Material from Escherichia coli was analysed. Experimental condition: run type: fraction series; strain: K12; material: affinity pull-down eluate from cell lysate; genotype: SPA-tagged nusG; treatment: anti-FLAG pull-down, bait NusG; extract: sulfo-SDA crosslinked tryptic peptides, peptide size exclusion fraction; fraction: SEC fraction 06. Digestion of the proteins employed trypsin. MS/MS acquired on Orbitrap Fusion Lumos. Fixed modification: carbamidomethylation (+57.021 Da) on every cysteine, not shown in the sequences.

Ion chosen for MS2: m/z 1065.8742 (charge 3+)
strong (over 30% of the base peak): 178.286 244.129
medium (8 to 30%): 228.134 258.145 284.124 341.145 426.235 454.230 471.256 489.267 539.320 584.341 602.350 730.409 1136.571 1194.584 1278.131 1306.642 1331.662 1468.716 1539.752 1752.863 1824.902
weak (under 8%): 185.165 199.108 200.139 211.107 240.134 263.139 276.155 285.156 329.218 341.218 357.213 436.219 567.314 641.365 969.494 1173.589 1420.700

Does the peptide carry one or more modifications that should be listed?
None.

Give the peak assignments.
200.139 -> internal-IN-CO | 228.134 -> internal-IN | 244.129 -> b3 | 258.145 -> y2-H2O | 276.155 -> y2 | 284.124 -> internal-PAD | 285.156 -> internal-NLG | 329.218 -> a4 | 341.145 -> internal-GPAD | 341.218 -> internal-INL | 357.213 -> b4 | 454.230 -> b5-NH3 | 471.256 -> b5 | 489.267 -> y4 | 567.314 -> b6-NH3 | 584.341 -> b6 | 602.350 -> y5 | 641.365 -> b7 | 730.409 -> y6 | 1136.571 -> y20²⁺ | 1173.589 -> y9 | 1278.131 -> y23²⁺ | 1306.642 -> y24²⁺ | 1331.662 -> y11 | 1468.716 -> y12 | 1539.752 -> y13 | 1752.863 -> y15

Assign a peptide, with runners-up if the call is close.
SGVINLGPADSTFLANVAHSAEQWQLNVEK - confident